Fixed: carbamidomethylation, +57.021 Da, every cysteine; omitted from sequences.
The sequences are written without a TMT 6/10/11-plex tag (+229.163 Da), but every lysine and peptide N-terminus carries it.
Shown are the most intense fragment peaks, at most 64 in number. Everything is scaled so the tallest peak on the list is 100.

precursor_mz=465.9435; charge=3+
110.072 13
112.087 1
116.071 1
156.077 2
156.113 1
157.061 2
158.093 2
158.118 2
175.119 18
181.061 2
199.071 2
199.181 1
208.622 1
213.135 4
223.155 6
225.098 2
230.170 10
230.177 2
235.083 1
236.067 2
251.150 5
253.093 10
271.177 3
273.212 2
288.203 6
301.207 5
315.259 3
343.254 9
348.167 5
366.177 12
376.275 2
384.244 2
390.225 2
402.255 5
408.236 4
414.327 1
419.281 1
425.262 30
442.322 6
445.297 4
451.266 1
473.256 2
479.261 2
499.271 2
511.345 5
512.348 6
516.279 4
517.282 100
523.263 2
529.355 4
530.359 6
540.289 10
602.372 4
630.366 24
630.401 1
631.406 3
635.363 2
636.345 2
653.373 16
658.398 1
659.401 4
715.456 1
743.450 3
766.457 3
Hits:
1) ATDLILDHIR	0.99
Mods: only the fixed ones | Monoisotopic mass: 1394.8085 Da | Matched intensity: 78% | Bonds covered: 9 of 9 | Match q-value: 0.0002 | From protein: Peptidyl-tRNA hydrolase (PTRH1, Q86Y79) | Position in protein: 195-204 | Neutral mass: 1394.809 Da | Residues the ladder does not order: none
Interpreted peaks: imm(H) at 110.072, imm(R-17) at 112.087, y1-17 at 158.093, y1 at 175.119, y3(2+) at 213.135, HI-28 internal at 223.155, DH-28 internal at 225.098, cleaved tag at 230.170, HI internal at 251.150, DH internal at 253.093, y2-17 at 271.177, a1 at 273.212, y2 at 288.203, b1 at 301.207, LDH internal at 366.177, b2-18 at 384.244, b2 at 402.255, y3-17 at 408.236, y3 at 425.262, ILDH internal at 479.261, b3-18 at 499.271, b3 at 517.282, y4-17 at 523.263, y4 at 540.289, a4 at 602.372, b4 at 630.366, y5-18 at 635.363, y5-17 at 636.345, y5 at 653.373, a5 at 715.456, b5 at 743.450, y6 at 766.457

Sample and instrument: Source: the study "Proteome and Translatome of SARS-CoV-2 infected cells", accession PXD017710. Sample: Homo sapiens. Proteins were proteolysed with trypsin. Mass spectrometer Q Exactive HF, fragmentation HCD.